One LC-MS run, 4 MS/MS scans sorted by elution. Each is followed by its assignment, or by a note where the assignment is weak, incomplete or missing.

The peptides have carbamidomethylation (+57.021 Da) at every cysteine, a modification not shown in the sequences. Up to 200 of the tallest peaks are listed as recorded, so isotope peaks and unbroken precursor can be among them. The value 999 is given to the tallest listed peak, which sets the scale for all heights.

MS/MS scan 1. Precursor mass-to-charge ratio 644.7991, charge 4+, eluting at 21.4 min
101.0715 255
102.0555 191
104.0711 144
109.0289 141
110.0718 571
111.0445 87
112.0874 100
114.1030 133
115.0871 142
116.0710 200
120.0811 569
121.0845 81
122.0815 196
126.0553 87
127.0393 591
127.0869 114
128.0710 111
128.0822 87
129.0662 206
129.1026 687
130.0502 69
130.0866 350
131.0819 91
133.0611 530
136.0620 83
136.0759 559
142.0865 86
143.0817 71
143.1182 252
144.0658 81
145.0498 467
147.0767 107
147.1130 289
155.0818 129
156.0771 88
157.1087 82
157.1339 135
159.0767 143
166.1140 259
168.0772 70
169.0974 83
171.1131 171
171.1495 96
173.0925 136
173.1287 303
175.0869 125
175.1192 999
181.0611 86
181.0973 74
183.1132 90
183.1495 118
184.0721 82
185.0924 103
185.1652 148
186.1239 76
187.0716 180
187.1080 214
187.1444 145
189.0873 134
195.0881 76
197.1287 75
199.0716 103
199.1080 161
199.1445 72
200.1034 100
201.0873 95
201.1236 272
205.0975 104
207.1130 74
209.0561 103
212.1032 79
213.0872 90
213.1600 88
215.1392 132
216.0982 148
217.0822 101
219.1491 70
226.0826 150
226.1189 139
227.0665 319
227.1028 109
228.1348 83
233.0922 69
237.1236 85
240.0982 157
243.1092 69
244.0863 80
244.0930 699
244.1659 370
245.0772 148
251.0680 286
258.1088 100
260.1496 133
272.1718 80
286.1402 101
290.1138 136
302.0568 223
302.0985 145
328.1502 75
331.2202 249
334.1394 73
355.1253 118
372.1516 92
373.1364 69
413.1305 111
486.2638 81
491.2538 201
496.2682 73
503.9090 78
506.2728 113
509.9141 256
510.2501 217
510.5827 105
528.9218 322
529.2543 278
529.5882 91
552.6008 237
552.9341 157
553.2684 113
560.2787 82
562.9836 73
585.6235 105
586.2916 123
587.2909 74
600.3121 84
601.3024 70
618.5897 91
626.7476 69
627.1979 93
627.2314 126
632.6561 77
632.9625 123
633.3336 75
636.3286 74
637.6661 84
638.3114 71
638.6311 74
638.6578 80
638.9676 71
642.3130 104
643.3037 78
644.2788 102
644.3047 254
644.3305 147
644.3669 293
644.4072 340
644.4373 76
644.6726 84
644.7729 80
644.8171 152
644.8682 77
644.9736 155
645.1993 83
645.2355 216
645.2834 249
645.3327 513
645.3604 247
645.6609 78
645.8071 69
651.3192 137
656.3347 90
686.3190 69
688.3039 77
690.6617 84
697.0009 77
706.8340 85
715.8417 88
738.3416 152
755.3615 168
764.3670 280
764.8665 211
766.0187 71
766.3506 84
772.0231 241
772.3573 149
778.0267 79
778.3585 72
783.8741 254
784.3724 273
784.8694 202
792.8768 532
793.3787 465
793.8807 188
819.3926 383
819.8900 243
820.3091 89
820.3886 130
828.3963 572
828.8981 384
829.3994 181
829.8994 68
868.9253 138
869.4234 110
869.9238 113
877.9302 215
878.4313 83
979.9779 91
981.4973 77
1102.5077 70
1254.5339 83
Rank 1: DQQDEGFVAGPEQQEQERGDRR selected as M+2 - fairly high, 90%
Fragment annotation: {"101.0715": "imm(Q)", "102.0555": "imm(E)", "112.0874": "imm(R-NH3)", "120.0811": "imm(F)", "121.0845": "imm(F)+i", "157.1087": "y1-H2O", "166.1140": "y2^2", "175.1192": "y1", "216.0982": "a2", "226.0826": "b2-H2O", "226.1189": "int AGP", "227.0665": "b2-NH3", "228.1348": "int VAG", "244.0930": "b2", "302.0985": "int DEG", "331.2202": "y2", "334.1394": "int EGF", "355.1253": "b3-NH3", "372.1516": "b3", "373.1364": "int QDE", "509.9141": "y12^3", "510.2501": "y12^3+i", "510.5827": "y12^3+2i", "528.9218": "y13^3", "529.2543": "y13^3+i", "529.5882": "y13^3+2i", "552.6008": "y14^3", "552.9341": "y14^3+i", "553.2684": "y14^3+2i", "585.6235": "y15^3", "642.3130": "y10-H2O^2", "651.3192": "y10^2", "706.8340": "y11-H2O^2", "715.8417": "y11^2", "755.3615": "y12-H2O^2", "764.3670": "y12^2", "764.8665": "y12^2+i", "783.8741": "y13-H2O^2", "784.3724": "y13-H2O^2+i", "784.8694": "y13-H2O^2+2i", "792.8768": "y13^2", "793.3787": "y13^2+i", "793.8807": "y13^2+2i", "819.3926": "y14-H2O^2", "819.8900": "y14-H2O^2+i", "820.3091": "b7", "820.3886": "y14-H2O^2+2i", "828.3963": "y14^2", "828.8981": "y14^2+i", "829.3994": "y14^2+2i", "829.8994": "y14^2+3i", "868.9253": "y15-H2O^2", "869.4234": "y15-H2O^2+i", "869.9238": "y15-H2O^2+2i", "877.9302": "y15^2", "878.4313": "y15^2+i", "979.9779": "y17^2"}

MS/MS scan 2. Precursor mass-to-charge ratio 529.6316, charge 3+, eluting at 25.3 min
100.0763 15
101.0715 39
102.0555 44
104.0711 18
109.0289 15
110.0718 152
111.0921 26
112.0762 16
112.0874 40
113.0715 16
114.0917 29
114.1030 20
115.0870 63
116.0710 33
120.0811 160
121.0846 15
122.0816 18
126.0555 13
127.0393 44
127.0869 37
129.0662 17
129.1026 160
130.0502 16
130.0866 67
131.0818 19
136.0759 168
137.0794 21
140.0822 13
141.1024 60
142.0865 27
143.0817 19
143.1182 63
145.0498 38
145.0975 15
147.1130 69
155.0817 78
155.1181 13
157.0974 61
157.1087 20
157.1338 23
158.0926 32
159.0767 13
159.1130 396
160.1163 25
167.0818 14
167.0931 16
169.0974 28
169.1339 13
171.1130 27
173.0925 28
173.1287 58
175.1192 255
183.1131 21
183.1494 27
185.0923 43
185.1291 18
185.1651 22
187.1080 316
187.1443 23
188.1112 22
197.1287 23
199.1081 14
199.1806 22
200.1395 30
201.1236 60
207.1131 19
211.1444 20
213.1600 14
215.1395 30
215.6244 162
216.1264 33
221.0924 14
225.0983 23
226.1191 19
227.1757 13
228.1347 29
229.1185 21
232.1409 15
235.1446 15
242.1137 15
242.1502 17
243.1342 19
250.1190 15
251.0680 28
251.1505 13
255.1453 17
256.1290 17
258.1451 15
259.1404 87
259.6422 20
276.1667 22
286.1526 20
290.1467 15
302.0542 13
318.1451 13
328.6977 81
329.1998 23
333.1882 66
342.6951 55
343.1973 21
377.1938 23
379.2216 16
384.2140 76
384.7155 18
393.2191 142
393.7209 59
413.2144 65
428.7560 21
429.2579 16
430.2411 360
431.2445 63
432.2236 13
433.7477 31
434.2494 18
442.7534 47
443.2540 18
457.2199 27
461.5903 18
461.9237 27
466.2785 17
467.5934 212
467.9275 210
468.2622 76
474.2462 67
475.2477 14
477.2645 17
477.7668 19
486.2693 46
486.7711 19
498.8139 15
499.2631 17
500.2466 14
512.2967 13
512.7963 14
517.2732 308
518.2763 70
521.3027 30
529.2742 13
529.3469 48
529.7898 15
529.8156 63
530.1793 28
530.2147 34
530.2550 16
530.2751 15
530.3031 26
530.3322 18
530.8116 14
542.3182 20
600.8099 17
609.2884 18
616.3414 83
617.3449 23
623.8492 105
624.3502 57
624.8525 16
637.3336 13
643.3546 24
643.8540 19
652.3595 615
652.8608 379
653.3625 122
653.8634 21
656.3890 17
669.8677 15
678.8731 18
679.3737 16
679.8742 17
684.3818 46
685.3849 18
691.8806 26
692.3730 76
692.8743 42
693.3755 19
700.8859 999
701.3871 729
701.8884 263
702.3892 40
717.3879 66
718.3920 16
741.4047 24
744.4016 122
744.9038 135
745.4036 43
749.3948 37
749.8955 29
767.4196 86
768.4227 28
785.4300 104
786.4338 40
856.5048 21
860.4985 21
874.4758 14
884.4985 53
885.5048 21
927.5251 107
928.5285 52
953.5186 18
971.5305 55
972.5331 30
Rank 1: VSPGYRPITVSPGTR - high, 99%
Fragment annotation: {"112.0874": "imm(R-NH3)", "127.0869": "int PG-CO", "131.0818": "int GT-CO", "136.0759": "imm(Y)", "137.0794": "imm(Y)+i", "155.0817": "int PG", "157.0974": "int SP-CO", "157.1087": "y1-H2O", "158.0926": "y1-NH3", "159.0767": "int GT", "159.1130": "a2", "160.1163": "a2+i", "167.0818": "int SP-H2O", "169.0974": "b2-H2O", "173.1287": "int TV-CO", "175.1192": "y1", "183.1131": "int TV-H2O", "183.1494": "int PI-CO", "185.0923": "int SP", "187.1080": "b2", "187.1443": "int IT-CO", "188.1112": "b2+i", "197.1287": "int IT-H2O", "201.1236": "int TV", "207.1131": "y4-NH3^2", "211.1444": "int PI", "215.1395": "int IT", "215.6244": "y4^2", "216.1264": "y4^2+i", "221.0924": "int GY", "242.1137": "int SPG", "256.1290": "int PGT", "259.1404": "y5^2", "259.6422": "y5^2+i", "276.1667": "y2", "318.1451": "int PGY", "333.1882": "y3", "377.1938": "int GYR", "413.2144": "y4-NH3", "430.2411": "y4", "431.2445": "y4+i", "467.5934": "y13^3", "467.9275": "y13^3+i", "468.2622": "y13^3+2i", "474.2462": "int PGYR", "475.2477": "int PGYR+i", "477.2645": "b9-H2O^2", "477.7668": "b9-H2O^2+i", "486.2693": "b9^2", "486.7711": "b9^2+i", "499.2631": "y5-H2O", "500.2466": "y5-NH3", "517.2732": "y5", "518.2763": "y5+i", "542.3182": "y10^2", "616.3414": "y6", "617.3449": "y6+i", "623.8492": "y11^2", "624.3502": "y11^2+i", "624.8525": "y11^2+2i", "643.3546": "y12-H2O^2", "643.8540": "y12-H2O^2+i", "652.3595": "y12^2", "652.8608": "y12^2+i", "653.3625": "y12^2+2i", "653.8634": "y12^2+3i", "684.3818": "int PGYRPI", "685.3849": "int PGYRPI+i", "691.8806": "y13-H2O^2", "692.3730": "y13-NH3^2", "692.8743": "y13-NH3^2+i", "693.3755": "y13-NH3^2+2i", "700.8859": "y13^2", "701.3871": "y13^2+i", "701.8884": "y13^2+2i", "702.3892": "y13^2+3i", "717.3879": "y7", "718.3920": "y7+i", "744.4016": "y14^2", "744.9038": "y14^2+i", "745.4036": "y14^2+2i", "927.5251": "y9", "928.5285": "y9+i", "953.5186": "b9-H2O", "971.5305": "b9", "972.5331": "b9+i"}

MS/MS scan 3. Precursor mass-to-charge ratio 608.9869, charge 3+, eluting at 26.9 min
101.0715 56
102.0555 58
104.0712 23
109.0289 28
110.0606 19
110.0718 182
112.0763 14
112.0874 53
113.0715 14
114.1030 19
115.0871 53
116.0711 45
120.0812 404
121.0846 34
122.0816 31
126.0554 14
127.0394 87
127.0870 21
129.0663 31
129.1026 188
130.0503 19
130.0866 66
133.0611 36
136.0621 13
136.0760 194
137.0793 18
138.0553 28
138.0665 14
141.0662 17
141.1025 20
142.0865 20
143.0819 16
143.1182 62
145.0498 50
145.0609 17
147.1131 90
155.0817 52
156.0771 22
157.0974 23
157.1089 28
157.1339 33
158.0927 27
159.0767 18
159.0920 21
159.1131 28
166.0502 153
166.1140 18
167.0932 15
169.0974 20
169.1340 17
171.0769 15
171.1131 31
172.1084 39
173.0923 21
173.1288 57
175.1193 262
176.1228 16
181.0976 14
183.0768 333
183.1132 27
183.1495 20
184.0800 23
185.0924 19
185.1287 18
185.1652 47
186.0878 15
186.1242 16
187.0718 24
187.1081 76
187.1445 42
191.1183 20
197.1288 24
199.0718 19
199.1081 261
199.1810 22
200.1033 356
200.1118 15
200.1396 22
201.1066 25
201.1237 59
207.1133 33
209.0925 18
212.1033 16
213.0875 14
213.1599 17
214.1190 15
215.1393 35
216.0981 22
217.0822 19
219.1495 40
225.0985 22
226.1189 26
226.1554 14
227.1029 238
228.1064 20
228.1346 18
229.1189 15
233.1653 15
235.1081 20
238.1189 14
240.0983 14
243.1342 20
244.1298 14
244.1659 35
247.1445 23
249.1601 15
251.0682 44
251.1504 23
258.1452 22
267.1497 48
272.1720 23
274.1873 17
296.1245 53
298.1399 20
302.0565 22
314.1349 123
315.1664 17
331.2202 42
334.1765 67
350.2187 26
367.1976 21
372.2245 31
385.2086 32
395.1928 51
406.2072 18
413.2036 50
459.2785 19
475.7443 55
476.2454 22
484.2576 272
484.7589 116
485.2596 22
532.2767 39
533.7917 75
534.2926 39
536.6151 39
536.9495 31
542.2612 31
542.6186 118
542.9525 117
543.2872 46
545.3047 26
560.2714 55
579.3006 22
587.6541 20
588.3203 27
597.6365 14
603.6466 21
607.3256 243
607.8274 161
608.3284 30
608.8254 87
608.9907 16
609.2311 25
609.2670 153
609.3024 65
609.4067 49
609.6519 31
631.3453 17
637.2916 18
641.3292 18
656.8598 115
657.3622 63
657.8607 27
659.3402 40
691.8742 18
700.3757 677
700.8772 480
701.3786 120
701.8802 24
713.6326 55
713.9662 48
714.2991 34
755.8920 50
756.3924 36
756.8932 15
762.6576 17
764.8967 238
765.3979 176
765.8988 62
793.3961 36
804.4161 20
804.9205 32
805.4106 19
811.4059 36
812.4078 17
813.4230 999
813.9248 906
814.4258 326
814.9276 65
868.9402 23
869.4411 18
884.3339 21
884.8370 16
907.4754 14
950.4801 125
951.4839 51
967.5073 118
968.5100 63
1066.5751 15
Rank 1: AQPESVFVPGPQQQ[Deamidated]RR - low, 45% or AQPESVFVPGPQQ[Deamidated]QRR - very low, 25%
These differ only in where the modification sits.
Fragment annotation under the best match: {"101.0715": "imm(Q)", "102.0555": "imm(E)", "112.0874": "imm(R-NH3)", "120.0812": "imm(F)", "121.0846": "imm(F)+i", "127.0870": "int PG-CO", "155.0817": "int PG", "157.1089": "y1-H2O", "158.0927": "y1-NH3", "159.1131": "int SV-CO", "166.1140": "y2^2", "169.0974": "int SV-H2O", "169.1340": "int VP-CO", "172.1084": "a2", "175.1193": "y1", "176.1228": "y1+i", "183.0768": "b2-NH3", "184.0800": "b2-NH3+i", "187.1081": "int SV", "197.1288": "int VP", "199.0718": "int ES-H2O", "199.1081": "int PE-CO", "200.1033": "b2", "200.1118": "int PE-CO+i", "201.1066": "b2+i", "209.0925": "int PE-H2O", "217.0822": "int ES", "219.1495": "int VF-CO", "226.1189": "int QP", "227.1029": "int PE", "228.1064": "int PE+i", "247.1445": "int VF", "296.1245": "int PES-H2O", "314.1349": "int PES", "331.2202": "y2", "334.1765": "int SVF", "413.2036": "int PESV", "475.7443": "y8-NH3^2", "476.2454": "y8-NH3^2+i", "484.2576": "y8^2", "484.7589": "y8^2+i", "485.2596": "y8^2+2i", "533.7917": "y9^2", "534.2926": "y9^2+i", "542.6186": "y14^3", "542.9525": "y14^3+i", "543.2872": "y14^3+2i", "560.2714": "int PESVF", "588.3203": "y4", "607.3256": "y10^2", "607.8274": "y10^2+i", "608.3284": "y10^2+2i", "637.2916": "int PGPQQQ[Deamidated]", "656.8598": "y11^2", "657.3622": "y11^2+i", "657.8607": "y11^2+2i", "659.3402": "int PESVFV", "700.3757": "y12^2", "700.8772": "y12^2+i", "701.3786": "y12^2+2i", "701.8802": "y12^2+3i", "755.8920": "y13-H2O^2", "756.3924": "y13-H2O^2+i", "756.8932": "y13-H2O^2+2i", "764.8967": "y13^2", "765.3979": "y13^2+i", "765.8988": "y13^2+2i", "804.4161": "y14-H2O^2", "804.9205": "y14-H2O^2+i", "868.9402": "y15-NH3^2", "869.4411": "y15-NH3^2+i", "950.4801": "y8-NH3", "951.4839": "y8-NH3+i", "967.5073": "y8", "968.5100": "y8+i", "1066.5751": "y9"}

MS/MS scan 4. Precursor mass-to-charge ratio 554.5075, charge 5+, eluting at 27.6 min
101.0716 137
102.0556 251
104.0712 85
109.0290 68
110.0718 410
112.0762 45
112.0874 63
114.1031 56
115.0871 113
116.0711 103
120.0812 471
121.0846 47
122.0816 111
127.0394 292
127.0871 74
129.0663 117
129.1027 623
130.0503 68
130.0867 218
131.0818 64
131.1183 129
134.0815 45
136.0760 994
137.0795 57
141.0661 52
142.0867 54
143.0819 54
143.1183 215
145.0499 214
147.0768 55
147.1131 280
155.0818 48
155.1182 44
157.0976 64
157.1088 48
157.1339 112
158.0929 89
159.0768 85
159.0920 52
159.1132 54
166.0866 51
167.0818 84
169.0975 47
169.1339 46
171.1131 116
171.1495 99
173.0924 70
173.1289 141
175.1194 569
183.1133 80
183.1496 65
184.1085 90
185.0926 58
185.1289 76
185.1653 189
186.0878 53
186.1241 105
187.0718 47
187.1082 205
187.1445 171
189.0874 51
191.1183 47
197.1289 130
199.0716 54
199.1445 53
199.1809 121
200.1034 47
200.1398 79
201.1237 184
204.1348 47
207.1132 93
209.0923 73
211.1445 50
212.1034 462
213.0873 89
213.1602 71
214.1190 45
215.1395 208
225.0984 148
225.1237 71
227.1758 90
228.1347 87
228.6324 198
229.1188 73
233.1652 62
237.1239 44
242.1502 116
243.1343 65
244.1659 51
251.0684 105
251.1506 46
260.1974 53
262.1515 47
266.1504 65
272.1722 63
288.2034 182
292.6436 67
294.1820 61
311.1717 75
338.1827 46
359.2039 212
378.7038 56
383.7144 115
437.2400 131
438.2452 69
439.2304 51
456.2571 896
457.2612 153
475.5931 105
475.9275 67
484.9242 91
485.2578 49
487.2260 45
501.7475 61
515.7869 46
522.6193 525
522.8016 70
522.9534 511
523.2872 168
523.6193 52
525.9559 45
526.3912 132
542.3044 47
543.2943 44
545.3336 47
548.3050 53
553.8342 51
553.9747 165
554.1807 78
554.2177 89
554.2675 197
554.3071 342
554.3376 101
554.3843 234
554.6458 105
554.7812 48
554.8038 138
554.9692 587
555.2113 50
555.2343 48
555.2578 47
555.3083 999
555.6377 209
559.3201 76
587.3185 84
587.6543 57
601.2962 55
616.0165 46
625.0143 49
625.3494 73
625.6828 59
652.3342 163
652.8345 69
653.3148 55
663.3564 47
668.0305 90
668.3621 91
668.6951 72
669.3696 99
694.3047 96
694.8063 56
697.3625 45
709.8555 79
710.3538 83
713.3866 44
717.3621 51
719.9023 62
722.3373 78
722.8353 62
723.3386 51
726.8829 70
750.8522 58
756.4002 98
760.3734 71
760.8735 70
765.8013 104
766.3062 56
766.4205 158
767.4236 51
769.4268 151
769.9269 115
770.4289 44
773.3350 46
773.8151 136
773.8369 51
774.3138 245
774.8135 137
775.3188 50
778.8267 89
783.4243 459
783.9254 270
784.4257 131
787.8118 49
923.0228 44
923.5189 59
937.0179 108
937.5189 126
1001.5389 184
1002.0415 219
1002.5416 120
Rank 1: LRNPGHSSHNRPVLPPIEPNVPPSR selected as M+1 - fairly high, 90%
Fragment annotation: {"102.0556": "imm(E)", "110.0718": "imm(H)", "112.0874": "imm(R-NH3)", "127.0871": "b2-NH3^2", "157.1088": "y1-H2O", "158.0929": "y1-NH3", "175.1194": "y1", "184.1085": "b3-NH3^2", "228.6324": "y4^2", "262.1515": "y2", "294.1820": "int VPP", "311.1717": "int PNV", "359.2039": "y3", "383.7144": "y7^2", "437.2400": "int PPIE", "438.2452": "y4-H2O", "439.2304": "y4-NH3", "456.2571": "y4", "457.2612": "y4+i", "484.9242": "b13^3", "485.2578": "b13^3+i", "522.6193": "b14^3", "522.9534": "b14^3+i", "523.2872": "b14^3+2i", "523.6193": "b14^3+3i", "554.3071": "precursor^5", "587.3185": "b16^3", "587.6543": "b16^3+i", "625.0143": "b17^3", "625.3494": "b17^3+i", "625.6828": "b17^3+2i", "668.0305": "b18^3", "668.3621": "b18^3+i", "668.6951": "b18^3+2i", "669.3696": "y6", "726.8829": "b13^2", "766.4205": "y7", "767.4236": "y7+i", "783.4243": "b14^2", "783.9254": "b14^2+i", "784.4257": "b14^2+2i", "937.0179": "b17^2", "937.5189": "b17^2+i", "1001.5389": "b18^2", "1002.0415": "b18^2+i", "1002.5416": "b18^2+2i"}

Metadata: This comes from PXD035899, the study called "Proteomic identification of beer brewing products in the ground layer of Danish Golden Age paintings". Sample conditions: material: painting ground layer (canvas). Digestion was done with trypsin. The mass spectrometer used was Q Exactive HF, with HCD as the fragmentation method.